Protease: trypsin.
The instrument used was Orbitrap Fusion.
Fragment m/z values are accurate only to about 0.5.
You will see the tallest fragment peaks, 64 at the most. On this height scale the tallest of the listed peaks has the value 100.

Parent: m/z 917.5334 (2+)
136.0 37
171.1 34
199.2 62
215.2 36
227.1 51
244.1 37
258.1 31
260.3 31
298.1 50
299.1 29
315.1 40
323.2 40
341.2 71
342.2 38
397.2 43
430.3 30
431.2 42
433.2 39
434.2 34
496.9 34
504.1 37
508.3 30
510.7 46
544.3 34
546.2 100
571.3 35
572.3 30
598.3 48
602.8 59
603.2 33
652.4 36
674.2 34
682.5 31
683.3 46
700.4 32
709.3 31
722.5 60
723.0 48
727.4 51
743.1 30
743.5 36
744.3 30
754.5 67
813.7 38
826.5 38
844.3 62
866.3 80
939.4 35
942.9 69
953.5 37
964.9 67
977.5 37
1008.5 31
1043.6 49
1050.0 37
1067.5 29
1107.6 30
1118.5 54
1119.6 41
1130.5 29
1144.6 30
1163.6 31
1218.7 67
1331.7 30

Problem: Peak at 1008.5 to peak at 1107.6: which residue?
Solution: The difference is 99.1, which corresponds to valine (V), residue mass 99.1.

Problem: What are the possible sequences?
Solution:
  LIAYHEVGHAIVGTLLK (99%)

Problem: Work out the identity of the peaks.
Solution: imm. Y 136.0 | a2 199.2 | b2 227.1 | y2 260.3 | b3 298.1 | b5 598.3 | b6-H2O 709.3 | b6 727.4 | y7 743.5 | b7 826.5 | y10 1008.5 | y11 1107.6

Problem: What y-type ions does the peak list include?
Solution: y2, y7, y10 and y11.